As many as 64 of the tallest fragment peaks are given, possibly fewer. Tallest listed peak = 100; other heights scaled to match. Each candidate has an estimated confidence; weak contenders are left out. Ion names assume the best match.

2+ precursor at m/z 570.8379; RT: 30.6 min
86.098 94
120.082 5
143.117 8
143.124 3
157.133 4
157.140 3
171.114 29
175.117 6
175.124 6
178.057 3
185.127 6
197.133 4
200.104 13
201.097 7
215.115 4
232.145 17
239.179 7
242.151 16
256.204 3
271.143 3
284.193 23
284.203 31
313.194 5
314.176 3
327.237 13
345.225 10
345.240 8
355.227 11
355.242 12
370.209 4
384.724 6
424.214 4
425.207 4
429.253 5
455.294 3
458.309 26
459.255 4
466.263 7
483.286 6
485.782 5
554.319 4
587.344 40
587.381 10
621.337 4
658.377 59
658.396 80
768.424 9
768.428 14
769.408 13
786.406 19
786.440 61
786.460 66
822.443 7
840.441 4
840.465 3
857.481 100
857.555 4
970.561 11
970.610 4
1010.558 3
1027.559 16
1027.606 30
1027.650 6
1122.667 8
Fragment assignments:
| m/z | ion |
|---|---|
| 86.098 | immonium L/I |
| 143.117 | a2 |
| 157.133 | int. LA-CO |
| 171.114 | b2 |
| 175.117 | y1 |
| 185.127 | int. LA |
| 215.115 | y2-NH3 |
| 232.145 | y2 |
| 256.204 | a3 |
| 284.193 | b3 |
| 327.237 | a4 |
| 345.225 | y3 |
| 355.227 | b4 |
| 370.209 | int. GLAQ |
| 384.724 | y7-H2O++ |
| 429.253 | y8++ |
| 455.294 | a5 |
| 458.309 | y4 |
| 466.263 | b5-NH3 |
| 483.286 | b5 |
| 485.782 | y9++ |
| 554.319 | b6 |
| 587.344 | y5 |
| 658.396 | y6 |
| 768.428 | y7-H2O |
| 769.408 | y7-NH3 |
| 786.440 | y7 |
| 840.465 | y8-NH3 |
| 857.481 | y8 |
| 970.561 | y9 |
| 1010.558 | y10-NH3 |
| 1027.606 | y10 |
Likeliest peptide: LGLAQAELLGR (almost certain)
Mods: none | Intensity explained: 65% | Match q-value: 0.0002 | Order not fixed by the main ion series: none

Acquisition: The material is from Streptomyces globisporus. Conditions of this sample: material: mycelium; setting: rhizosphere isolate of wild medicinal plants; medium: ISP-4 broth; time: 3 days growth; extract: intracellular proteins, tryptic digest. Enzyme used for proteolysis: trypsin. Source instrument: TripleTOF 5600.